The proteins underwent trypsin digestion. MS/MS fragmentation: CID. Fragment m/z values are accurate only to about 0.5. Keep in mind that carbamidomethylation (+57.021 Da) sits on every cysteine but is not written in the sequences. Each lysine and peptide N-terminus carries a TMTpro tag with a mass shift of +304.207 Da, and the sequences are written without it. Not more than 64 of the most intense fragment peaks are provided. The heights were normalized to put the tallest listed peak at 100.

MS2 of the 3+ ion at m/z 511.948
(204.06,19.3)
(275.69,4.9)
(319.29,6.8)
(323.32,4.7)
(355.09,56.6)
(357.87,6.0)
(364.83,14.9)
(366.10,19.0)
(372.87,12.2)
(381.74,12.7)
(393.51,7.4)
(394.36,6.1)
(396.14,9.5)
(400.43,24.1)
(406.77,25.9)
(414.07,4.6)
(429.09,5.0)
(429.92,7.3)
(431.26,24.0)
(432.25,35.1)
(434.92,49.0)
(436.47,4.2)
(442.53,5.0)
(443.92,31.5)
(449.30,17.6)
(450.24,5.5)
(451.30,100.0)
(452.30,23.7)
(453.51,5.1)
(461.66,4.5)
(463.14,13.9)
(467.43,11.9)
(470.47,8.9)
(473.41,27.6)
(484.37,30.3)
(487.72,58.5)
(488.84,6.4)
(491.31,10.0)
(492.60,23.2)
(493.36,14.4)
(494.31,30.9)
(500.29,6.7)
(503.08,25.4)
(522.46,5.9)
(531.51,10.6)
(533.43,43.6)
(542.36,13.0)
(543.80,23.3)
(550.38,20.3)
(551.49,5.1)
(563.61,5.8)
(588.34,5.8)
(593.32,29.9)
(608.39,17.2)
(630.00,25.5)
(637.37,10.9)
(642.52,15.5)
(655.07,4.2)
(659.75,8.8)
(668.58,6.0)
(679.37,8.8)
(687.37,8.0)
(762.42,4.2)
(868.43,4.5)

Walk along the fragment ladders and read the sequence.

The precursor sits at m/z 511.948 with charge 3+, so the neutral mass is 1532.822 Da.

y ions, from the C-terminus, starting at water plus a proton (19.018):
y1 451.30: +432.28 = K(+304.21)
y2 550.38: +99.08 = V
y3 637.37: +86.99 = S
Remainder from the last y ion to MH+: 896.46 = a mass that would fit C(+57.02) + K(+304.21), after taking off the terminal +304.21

Stepping through the b ions from the N-terminus, beginning from a proton (1.007):
b1 491.31: +490.30 = W with the terminal +304.21
b2 588.34: +97.03 = P

The complement of y 637.37 lies 309.13 from b 588.34: an unassigned stretch

That gives WP{309.13}SVK; these steps do not settle the rest.

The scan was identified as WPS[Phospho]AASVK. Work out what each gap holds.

309.13 = S[Phospho]AA (calculated 309.073)
Its calculated mass is 1532.825 Da, and the precursor gives 1532.822.

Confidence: 0.98
Matched peaks: 275.69: y2++, 319.29: y3++, 355.09: y4++, 364.83: b4-H3PO4++, 400.43: b5-H3PO4++, 443.92: b6-H3PO4++, 449.30: b5++, 451.30: y1, 452.30: y1 isotope, 491.31: b1, 522.46: y7++, 533.43: b7-H2O++ or y2-NH3, 542.36: b7++, 550.38: y2, 551.49: y2 isotope, 588.34: b2, 637.37: y3